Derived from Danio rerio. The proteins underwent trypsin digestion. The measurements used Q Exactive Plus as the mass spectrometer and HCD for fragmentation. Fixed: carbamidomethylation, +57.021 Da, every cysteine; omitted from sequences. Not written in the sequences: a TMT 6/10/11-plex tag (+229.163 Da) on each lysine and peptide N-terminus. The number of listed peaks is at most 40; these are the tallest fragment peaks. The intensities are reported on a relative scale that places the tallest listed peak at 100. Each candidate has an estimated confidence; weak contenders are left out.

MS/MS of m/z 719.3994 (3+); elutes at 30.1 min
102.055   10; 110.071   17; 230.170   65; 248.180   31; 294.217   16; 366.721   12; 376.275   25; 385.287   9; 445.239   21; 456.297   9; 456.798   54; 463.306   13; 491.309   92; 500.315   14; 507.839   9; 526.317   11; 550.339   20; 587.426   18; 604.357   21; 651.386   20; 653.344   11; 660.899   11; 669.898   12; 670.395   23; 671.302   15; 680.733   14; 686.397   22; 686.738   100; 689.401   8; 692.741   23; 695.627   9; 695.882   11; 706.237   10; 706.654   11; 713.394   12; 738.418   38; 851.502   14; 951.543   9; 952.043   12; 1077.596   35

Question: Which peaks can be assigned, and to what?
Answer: 102.055 (imm. E), 230.170 (tag ion), 294.217 (b1++), 376.275 (y1+), 456.798 (b4++), 463.306 (y2+), 491.309 (b5-H3PO4++), 550.339 (y3+), 587.426 (b1+), 604.357 (b7-H3PO4++), 651.386 (y4+), 653.344 (b7++), 660.899 (b8-H3PO4++), 686.738 (precursor-H3PO4+++), 713.394 (precursor-H2O+++), 738.418 (y5+), 851.502 (y6+), 1077.596 (y8+)

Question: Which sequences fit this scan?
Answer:
* KPIDS(+79.97)PELSTSSK (prob. 99%)

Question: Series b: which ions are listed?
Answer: b1, b4 and b7.

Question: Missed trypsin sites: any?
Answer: Missed sites: 0.

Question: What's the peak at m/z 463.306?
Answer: mz=463.306; ion=y2+; description=the last 2 residues (SK), charge 1+

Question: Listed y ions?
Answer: y1, y2, y3, y4, y5, y6 and y8.